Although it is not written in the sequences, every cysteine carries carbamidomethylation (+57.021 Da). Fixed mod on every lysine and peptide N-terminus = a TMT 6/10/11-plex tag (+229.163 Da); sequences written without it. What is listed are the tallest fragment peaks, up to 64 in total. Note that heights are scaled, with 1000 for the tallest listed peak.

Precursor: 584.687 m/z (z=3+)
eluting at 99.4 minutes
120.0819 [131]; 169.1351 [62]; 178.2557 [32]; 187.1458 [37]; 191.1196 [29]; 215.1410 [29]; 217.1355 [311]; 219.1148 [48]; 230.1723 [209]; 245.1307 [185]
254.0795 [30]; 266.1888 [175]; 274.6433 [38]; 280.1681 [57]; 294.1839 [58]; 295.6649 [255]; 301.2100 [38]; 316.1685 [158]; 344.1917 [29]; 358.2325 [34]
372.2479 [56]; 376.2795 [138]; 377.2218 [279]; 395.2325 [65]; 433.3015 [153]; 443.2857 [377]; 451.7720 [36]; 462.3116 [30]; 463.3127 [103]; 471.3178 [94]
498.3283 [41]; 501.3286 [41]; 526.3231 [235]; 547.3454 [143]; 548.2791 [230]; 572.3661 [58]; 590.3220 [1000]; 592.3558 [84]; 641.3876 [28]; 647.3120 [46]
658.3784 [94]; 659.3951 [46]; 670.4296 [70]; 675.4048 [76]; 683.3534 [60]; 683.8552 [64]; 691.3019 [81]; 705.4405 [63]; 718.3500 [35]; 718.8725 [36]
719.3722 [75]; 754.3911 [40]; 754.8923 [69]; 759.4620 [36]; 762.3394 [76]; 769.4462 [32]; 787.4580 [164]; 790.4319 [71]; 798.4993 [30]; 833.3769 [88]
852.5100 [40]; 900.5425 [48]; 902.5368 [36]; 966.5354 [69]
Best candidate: GLTASQIFLESK [high, 90%]
Modifications: only the fixed ones
Elemental formula: C74[13C]8H136N16[15N]2O23
Explained intensity: 18%
Protein's organism: Desulfitobacterium hafniense
Precursor neutral mass: 1751.039 Da
Residues whose order the peaks leave open: G1-T3
What each peak is: {"immonium F": 120.0819, "whole tag": 230.1723, "y1": 376.2795, "y2": 463.3127, "b3": 501.3286, "b4": 572.3661, "y3": 592.3558, "b5-H2O": 641.3876, "b5": 659.3951, "y4": 705.4405, "a6": 759.4620, "b6-H2O": 769.4462, "b6": 787.4580, "y5": 852.5100, "b7": 900.5425}

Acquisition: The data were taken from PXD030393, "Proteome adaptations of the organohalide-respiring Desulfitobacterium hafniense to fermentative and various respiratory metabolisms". This one is from Desulfitobacterium hafniense DCB-2. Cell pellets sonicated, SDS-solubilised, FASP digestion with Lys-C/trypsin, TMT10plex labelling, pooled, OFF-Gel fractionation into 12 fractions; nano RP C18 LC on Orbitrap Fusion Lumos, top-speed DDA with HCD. Experimental condition: strain: DCB-2; material: cells; extract: OFF-Gel peptide fraction; fraction: 07. The protein sample was treated with trypsin for digestion. Fragmentation by HCD; spectra measured on Orbitrap Fusion Lumos.